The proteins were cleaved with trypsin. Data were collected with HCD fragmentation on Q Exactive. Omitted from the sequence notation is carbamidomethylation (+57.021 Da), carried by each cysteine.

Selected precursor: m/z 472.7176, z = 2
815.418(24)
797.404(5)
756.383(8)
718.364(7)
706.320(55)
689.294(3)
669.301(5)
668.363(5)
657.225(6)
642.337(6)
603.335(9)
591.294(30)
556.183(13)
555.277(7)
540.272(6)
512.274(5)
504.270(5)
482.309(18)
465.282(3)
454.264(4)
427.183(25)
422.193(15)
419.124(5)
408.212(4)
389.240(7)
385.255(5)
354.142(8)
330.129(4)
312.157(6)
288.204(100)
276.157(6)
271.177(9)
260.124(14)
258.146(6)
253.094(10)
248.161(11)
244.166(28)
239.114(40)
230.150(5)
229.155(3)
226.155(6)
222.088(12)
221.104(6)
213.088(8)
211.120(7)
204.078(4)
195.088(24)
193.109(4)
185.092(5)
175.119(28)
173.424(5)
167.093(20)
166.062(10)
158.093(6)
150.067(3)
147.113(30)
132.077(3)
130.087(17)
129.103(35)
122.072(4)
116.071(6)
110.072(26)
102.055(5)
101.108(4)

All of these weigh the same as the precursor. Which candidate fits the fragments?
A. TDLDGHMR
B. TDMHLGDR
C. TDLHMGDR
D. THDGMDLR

D.

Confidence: 0.99
Interpreted peaks:
* 288.204 = y2
* 706.320 = y6
* 239.114 = b2
* 591.294 = y5
* 175.119 = y1
* 110.072 = immonium H
* 422.193 = y7++
* 253.094 = int(HD)
* 271.177 = y2-NH3
* 354.142 = b3
* 211.120 = a2
* 221.104 = b2-H2O
* 158.093 = y1-NH3
* 657.225 = b6
* 419.124 = int(DGMD)
* 689.294 = y6-NH3
Probably co-isolated: KPDVDIEK [z=2] - y1 147.113, b2 226.155, y2 276.157, y3 389.240, y4 504.270, b5 555.277, y5 603.335, b6 668.363, y6 718.364, b7 797.404, y7 815.418